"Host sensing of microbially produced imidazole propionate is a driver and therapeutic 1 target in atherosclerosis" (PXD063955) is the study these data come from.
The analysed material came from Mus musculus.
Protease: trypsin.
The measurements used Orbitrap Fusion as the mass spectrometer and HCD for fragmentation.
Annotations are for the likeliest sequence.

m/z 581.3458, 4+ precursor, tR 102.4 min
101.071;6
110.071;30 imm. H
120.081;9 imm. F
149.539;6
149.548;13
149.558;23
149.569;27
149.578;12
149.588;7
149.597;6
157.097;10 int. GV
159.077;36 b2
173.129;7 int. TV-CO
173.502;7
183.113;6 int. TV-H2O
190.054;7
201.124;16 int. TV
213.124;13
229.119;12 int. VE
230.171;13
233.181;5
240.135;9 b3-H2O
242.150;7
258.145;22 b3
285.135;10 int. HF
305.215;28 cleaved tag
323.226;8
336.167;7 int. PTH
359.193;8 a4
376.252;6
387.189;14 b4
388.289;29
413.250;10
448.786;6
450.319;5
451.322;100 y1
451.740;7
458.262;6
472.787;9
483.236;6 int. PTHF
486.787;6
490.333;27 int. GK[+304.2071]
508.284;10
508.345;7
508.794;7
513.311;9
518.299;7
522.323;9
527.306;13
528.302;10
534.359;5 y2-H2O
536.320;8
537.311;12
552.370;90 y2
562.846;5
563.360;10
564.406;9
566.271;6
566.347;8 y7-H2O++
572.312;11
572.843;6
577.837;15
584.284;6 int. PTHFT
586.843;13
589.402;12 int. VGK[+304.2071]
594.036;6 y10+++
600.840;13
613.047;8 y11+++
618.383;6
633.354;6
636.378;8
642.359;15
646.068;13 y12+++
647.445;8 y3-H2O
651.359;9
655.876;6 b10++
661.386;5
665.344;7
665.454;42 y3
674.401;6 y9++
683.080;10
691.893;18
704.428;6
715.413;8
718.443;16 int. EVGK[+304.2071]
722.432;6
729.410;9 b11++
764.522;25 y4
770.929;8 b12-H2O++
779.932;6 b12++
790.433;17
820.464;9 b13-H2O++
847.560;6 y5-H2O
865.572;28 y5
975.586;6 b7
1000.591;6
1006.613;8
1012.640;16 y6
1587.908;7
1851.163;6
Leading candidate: TGVEVGK[+304.2071]PTHFTVLTK[+304.2071] (prob. 0.99)
Modified residues: a TMTpro tag on K7 and a TMTpro tag on K16 | Elemental formula: C94[13C]14H178N22[15N]4O29 | Theoretical neutral mass: 2321.3604 Da | Precursor error: -2.7 ppm | Explained intensity: 55% | Bonds covered: 12 of 15 | Organism: Mus musculus | Neutral mass: 2321.354 Da | Residues whose order the peaks leave open: T1-G2, P8-H10